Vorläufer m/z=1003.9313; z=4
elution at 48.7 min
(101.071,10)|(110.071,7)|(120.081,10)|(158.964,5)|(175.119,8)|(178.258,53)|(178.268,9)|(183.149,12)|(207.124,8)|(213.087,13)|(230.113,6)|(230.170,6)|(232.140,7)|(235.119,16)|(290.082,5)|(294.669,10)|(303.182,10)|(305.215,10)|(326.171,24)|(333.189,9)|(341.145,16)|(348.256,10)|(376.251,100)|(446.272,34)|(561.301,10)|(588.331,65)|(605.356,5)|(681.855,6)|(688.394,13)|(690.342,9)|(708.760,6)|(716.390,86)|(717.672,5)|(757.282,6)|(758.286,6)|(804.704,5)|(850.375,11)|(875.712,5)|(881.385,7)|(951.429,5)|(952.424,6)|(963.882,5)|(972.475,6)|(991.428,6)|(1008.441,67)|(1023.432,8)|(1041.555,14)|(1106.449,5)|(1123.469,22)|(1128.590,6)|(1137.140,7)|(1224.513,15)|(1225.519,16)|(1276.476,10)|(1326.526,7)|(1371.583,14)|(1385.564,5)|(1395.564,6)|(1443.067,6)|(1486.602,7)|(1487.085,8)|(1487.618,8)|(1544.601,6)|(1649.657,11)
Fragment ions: Q immonium at 101.071, H immonium at 110.071, F immonium at 120.081, y1 at 175.119, internal PH-CO at 207.124, internal PD at 213.087, y2 at 232.140, internal PH at 235.119, internal C[Carbamidomethyl]E at 290.082, cleaved tag at 305.215, internal PLD at 326.171, y3 at 333.189, internal PDQ at 341.145, a1 at 348.256, b1 at 376.251, y4 at 446.272, y5 at 561.301, b3 at 588.331, b10++ at 681.855, a4 at 688.394, y6 at 690.342, b4 at 716.390, b16+++ at 717.672, y7 at 850.375, b20+++ at 881.385, y8 at 951.429, y9 at 1008.441, b7 at 1041.555, y10-NH3 at 1106.449, y10 at 1123.469, b8 at 1128.590, y11 at 1224.513, y11 isotope at 1225.519, y21++ at 1276.476, y12 at 1371.583, y24++ at 1443.067, y13 at 1486.602, y13 isotope at 1487.618
Ranked matches:
* [TMTpro]-APDQPLDSPHVC[Carbamidomethyl]R[Deamidated]PC[Carbamidomethyl]DC[Carbamidomethyl]ESDFTDGTC[Carbamidomethyl]EDLTGR (0.80)
* something unlisted (0.20)
Neutral mass: 4011.696 Da

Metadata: Species sampled: Mus musculus. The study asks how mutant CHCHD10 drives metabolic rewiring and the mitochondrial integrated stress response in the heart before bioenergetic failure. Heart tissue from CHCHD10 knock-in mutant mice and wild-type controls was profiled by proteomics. Digestion enzyme: trypsin. Fragmentation by HCD; spectra measured on Orbitrap Fusion Lumos.